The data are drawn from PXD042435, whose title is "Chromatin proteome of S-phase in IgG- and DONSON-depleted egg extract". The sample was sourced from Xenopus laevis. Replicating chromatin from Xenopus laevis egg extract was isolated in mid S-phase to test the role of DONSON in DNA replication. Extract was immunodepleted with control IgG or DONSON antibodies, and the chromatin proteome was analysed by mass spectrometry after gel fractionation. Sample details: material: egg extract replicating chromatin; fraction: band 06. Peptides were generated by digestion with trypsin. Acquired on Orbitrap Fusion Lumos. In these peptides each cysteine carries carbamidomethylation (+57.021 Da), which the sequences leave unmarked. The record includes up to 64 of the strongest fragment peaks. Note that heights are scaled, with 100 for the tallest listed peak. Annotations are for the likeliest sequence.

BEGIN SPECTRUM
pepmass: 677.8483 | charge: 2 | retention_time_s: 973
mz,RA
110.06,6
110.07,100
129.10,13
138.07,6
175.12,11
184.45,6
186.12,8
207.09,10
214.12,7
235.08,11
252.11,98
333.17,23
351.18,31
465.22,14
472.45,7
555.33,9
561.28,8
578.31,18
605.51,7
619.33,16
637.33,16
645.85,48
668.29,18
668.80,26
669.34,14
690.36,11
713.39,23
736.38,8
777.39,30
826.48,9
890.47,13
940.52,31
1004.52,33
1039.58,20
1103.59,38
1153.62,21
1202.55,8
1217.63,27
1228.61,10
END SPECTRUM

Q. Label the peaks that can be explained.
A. y1+ +R at 175.12 | y5+ at 619.33 | y6+ +A at 690.36 | y7+ +S at 777.39 | y8+ +L at 890.47 | y9+ +N at 1004.52 | y10+ +V at 1103.59 | y11+ +N at 1217.63 | b2+ +HN at 252.11 | b3+ +V at 351.18 | b4+ +N at 465.22 | b5+ +L at 578.31 | b6++ +S at 333.17 | b7+ +A at 736.38 | y7-CH4SO+ at 713.39 | y8-CH4SO+ at 826.48 | y9-CH4SO+ at 940.52 | y10-CH4SO+ at 1039.58 | b2-NH3+ at 235.08 | b5-NH3+ at 561.28 | precursor-CH4SO++ at 645.85 | precursor-NH3++ at 669.34 | int. NV-CO at 186.12 | int. NV at 214.12 | immonium H at 110.07

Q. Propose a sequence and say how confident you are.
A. HNVNLSAPIM[Oxidation]SR
Reliability: firm

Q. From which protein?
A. Maternal DNA replication licensing factor mcm6 (mmcm6, Q5FWY4), residues 520 to 531 (shared; other genes: 2).

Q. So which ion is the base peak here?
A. Assignment for m/z 110.07: immonium H, i.e. the immonium ion of histidine.